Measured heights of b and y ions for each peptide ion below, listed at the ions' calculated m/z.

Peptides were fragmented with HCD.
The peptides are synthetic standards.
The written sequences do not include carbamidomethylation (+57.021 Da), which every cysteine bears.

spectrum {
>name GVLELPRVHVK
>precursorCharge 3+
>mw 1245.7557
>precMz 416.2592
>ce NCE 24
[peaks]
147.113 / 15 (y(1)); 157.097 / 89 (b(2)); 246.181 / 11 (y(2)); 270.181 / 10 (b(3)); 368.235 / 18 (y(6)^2);
383.235 / 2 (b(7)^2); 383.240 / 2 (y(3)); 399.224 / 2 (b(4)); 424.777 / 62 (y(7)^2); 482.309 / 3 (y(4));
489.298 / 186 (y(8)^2); 501.298 / 1 (b(9)^2); 545.840 / 999 (y(9)^2); 550.832 / 3 (b(10)^2); 595.374 / 2 (y(10)^2);
735.462 / 12 (y(6)); 848.547 / 4 (y(7))
}

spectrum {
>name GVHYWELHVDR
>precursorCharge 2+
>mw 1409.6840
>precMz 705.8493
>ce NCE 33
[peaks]
175.119 / 453 (y(1)); 290.146 / 95 (y(2)); 294.156 / 887 (b(3)); 389.214 / 97 (y(3)); 457.219 / 186 (b(4));
526.273 / 199 (y(4)); 559.275 / 61 (y(8)^2); 618.793 / 64 (b(10)^2); 627.804 / 702 (y(9)^2); 639.357 / 241 (y(5));
643.299 / 52 (b(5)); 677.339 / 41 (y(10)^2); 768.400 / 353 (y(6)); 772.341 / 51 (b(6)); 885.425 / 39 (b(7));
954.479 / 999 (y(7)); 1117.542 / 898 (y(8)); 1236.580 / 27 (b(10)); 1254.601 / 66 (y(9))
}

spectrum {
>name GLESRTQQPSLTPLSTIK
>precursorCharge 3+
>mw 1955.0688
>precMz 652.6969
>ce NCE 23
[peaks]
147.113 / 261 (y(1)); 171.113 / 340 (b(2)); 260.197 / 61 (y(2)); 300.155 / 97 (b(3)); 329.710 / 160 (y(6)^2);
361.245 / 94 (y(3)); 386.701 / 96 (b(7)^2); 450.730 / 999 (b(8)^2); 480.292 / 65 (y(9)^2); 499.257 / 107 (b(9)^2);
528.819 / 879 (y(10)^2); 542.773 / 218 (b(10)^2); 543.289 / 157 (b(5)); 599.315 / 220 (b(11)^2); 644.336 / 349 (b(6));
649.839 / 452 (b(12)^2); 658.413 / 651 (y(6)); 759.461 / 329 (y(7)); 772.395 / 834 (b(7)); 828.968 / 520 (y(15)^2);
872.545 / 200 (y(8)); 893.489 / 491 (y(16)^2); 900.453 / 668 (b(8)); 959.577 / 138 (y(9)); 1056.630 / 573 (y(10))
}

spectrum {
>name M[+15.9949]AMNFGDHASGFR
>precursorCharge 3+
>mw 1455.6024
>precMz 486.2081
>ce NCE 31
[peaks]
175.119 / 326 (y(1)); 219.080 / 390 (b(2)); 322.187 / 51 (y(2)); 337.672 / 461 (y(6)^2); 350.120 / 82 (b(3));
379.209 / 195 (y(3)); 395.186 / 68 (y(7)^2); 423.696 / 496 (y(8)^2); 466.241 / 999 (y(4)); 497.230 / 661 (y(9)^2);
537.278 / 927 (y(5)); 554.252 / 610 (y(10)^2); 619.772 / 442 (y(11)^2); 655.291 / 197 (y(12)^2); 674.337 / 416 (y(6));
789.364 / 150 (y(7)); 846.385 / 425 (y(8)); 993.454 / 155 (y(9)); 1107.497 / 110 (y(10))
}

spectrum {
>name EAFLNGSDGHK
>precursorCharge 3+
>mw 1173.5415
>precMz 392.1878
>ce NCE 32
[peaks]
147.113 / 208 (y(1)); 201.087 / 145 (b(2)); 272.130 / 76 (y(5)^2); 284.172 / 189 (y(2)); 300.640 / 155 (y(6)^2);
341.193 / 529 (y(3)); 348.155 / 104 (b(3)); 357.662 / 227 (y(7)^2); 456.220 / 360 (y(4)); 543.252 / 239 (y(5));
600.274 / 999 (y(6)); 714.317 / 971 (y(7)); 827.401 / 110 (y(8))
}

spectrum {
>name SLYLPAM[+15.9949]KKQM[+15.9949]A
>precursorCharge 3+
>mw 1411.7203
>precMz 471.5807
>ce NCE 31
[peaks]
201.123 / 151 (b(2)); 237.090 / 35 (y(2)); 364.187 / 33 (b(3)); 365.149 / 13 (y(3)); 384.691 / 45 (y(6)^2);
420.209 / 72 (y(7)^2); 468.736 / 999 (y(8)^2); 525.278 / 143 (y(9)^2); 606.809 / 99 (y(10)^2); 621.339 / 61 (y(5));
768.374 / 44 (y(6)); 839.411 / 64 (y(7)); 936.464 / 226 (y(8))
}